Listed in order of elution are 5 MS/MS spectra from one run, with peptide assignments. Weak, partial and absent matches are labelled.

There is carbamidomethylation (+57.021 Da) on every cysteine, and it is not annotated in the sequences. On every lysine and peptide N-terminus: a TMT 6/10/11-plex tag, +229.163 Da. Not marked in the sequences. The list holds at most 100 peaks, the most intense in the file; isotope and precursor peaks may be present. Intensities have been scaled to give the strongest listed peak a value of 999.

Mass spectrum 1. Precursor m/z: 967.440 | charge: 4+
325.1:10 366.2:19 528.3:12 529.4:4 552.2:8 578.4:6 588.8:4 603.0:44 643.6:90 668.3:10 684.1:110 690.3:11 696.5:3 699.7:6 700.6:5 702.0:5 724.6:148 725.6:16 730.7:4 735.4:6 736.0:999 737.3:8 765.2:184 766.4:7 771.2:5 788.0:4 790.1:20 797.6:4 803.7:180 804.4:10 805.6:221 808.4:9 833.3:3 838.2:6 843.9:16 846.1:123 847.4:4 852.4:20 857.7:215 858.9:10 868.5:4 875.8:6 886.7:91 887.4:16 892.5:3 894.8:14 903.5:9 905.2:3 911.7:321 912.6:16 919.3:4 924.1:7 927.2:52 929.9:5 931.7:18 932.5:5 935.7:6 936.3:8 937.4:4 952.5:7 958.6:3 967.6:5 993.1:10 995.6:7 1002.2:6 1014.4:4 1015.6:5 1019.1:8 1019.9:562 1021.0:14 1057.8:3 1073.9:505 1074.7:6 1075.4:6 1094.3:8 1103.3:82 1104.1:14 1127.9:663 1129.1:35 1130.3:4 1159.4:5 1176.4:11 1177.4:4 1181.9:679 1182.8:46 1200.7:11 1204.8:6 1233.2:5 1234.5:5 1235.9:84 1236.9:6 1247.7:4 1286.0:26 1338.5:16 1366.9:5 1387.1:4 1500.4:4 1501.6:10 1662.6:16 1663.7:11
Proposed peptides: none found

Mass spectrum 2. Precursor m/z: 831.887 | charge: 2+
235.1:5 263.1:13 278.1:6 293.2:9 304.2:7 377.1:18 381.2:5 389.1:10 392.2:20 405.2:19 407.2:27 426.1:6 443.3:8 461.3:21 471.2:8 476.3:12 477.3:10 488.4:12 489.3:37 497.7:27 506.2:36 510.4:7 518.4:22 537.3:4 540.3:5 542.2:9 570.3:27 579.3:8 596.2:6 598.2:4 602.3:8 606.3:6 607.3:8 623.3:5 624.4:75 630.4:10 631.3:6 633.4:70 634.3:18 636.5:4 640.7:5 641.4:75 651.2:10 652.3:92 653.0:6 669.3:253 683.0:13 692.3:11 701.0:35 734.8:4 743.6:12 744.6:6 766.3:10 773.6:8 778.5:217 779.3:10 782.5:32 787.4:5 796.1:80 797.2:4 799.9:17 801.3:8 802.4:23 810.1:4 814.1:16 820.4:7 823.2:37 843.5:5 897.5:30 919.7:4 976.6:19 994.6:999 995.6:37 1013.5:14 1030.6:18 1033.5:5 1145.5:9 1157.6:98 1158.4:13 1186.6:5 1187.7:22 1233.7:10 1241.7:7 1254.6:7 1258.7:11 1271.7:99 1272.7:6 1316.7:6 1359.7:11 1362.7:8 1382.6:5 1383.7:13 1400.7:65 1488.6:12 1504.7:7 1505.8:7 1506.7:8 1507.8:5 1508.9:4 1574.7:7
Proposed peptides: none found

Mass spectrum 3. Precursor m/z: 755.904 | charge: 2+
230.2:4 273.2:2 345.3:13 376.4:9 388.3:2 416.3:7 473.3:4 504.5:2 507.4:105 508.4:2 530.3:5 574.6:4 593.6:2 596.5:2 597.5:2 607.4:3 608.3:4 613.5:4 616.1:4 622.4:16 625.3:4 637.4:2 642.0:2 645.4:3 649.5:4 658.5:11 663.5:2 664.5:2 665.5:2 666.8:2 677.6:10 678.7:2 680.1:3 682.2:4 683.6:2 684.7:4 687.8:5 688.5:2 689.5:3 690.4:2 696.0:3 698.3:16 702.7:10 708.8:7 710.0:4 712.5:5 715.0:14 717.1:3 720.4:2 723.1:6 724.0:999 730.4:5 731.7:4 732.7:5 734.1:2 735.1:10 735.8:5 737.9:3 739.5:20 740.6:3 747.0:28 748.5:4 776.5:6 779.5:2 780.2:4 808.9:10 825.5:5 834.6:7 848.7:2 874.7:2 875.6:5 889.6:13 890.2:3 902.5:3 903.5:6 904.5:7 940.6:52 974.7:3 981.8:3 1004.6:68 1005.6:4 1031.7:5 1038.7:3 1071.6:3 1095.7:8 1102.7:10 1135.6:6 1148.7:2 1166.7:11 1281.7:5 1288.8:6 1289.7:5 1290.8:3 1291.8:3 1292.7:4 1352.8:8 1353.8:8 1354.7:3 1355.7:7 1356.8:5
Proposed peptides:
  DAGGM(ox)VIDMK: 0.90
Monoisotopic mass: 1509.7937 Da; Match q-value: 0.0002; Order not fixed by the main ion series: D1-D8, M9-K10
Matched peaks:
507.4  y2
508.4  y2 isotope
747.0  precursor-H2O 2+
1004.6  b8
1005.6  b8 isotope

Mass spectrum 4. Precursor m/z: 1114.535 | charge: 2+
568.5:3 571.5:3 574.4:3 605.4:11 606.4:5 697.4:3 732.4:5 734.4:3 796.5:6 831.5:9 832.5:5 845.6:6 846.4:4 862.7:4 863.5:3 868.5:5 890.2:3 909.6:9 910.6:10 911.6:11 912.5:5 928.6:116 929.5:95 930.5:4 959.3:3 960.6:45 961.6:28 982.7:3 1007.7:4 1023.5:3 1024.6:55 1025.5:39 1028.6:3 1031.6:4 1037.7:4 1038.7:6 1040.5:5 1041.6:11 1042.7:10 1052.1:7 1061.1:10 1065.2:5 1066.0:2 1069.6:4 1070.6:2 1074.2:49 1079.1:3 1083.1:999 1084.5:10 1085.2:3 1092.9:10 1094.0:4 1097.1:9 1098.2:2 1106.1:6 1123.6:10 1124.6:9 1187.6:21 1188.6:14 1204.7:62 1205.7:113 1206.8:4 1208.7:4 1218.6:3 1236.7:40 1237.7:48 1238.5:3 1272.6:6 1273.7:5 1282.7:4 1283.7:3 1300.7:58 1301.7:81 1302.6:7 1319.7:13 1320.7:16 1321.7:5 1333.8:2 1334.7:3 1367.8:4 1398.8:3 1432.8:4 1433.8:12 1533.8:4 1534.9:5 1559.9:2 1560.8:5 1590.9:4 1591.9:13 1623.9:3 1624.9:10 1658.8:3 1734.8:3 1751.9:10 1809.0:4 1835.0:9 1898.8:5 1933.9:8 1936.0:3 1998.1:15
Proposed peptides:
  TM(ox)CGTLDYLPPEMIEGR: 0.90
Monoisotopic mass: 2227.0526 Da; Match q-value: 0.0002; Order not fixed by the main ion series: T1-D7, Y8-L9, P10-R17
Matched peaks:
928.6  y8
1204.7  y10
1300.7  b9
1301.7  y11-H2O
1302.6  y11-H2O isotope

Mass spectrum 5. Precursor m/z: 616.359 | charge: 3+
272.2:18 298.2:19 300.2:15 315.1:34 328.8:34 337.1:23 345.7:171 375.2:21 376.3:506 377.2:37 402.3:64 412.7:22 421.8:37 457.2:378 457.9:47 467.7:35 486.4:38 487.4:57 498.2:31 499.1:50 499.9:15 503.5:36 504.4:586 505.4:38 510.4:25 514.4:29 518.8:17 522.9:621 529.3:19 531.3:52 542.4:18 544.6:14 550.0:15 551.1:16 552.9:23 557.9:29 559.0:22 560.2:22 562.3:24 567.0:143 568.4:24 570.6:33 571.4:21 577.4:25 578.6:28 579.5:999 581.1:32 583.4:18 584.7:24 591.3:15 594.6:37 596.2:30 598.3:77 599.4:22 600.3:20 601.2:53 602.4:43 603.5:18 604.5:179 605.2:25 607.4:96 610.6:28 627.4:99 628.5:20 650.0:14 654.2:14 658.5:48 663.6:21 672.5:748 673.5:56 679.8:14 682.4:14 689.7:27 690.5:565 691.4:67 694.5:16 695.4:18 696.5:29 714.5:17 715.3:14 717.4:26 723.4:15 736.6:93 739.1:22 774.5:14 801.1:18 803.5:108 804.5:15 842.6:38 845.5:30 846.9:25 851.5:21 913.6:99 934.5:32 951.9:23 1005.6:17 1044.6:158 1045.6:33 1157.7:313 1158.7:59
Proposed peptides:
  IEETWRLWQK: 0.70
  something unlisted: 0.30
Matched peaks:
345.7  y3 2+
376.3  y1
377.2  y1 isotope
486.4  y2-H2O
487.4  y2-NH3
504.4  y2
505.4  y2 isotope
522.9  b6 2+
579.5  b7 2+
672.5  b8 2+ or y3-H2O
690.5  y3
691.4  y3 isotope
736.6  b9 2+
803.5  y4
804.5  y4 isotope
1044.6  b6
1045.6  b6 isotope
1157.7  b7
1158.7  b7 isotope

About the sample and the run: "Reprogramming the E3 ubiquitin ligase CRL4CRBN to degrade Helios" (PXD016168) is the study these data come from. Organism of origin: Homo sapiens. Conditions of this sample: run type: fraction series; strain: Jurkat; material: cells; health: T-cell acute lymphoblastic leukemia cell line; time: 4 hours; tmt channels: vehicle (DMSO) x3, ALV1 1 µM, ALV2 1 µM; fraction: 16. The digesting enzyme was trypsin. Instrument = Orbitrap Fusion Lumos; fragmentation = CID. Expect fragment mass errors of up to 0.5 m/z.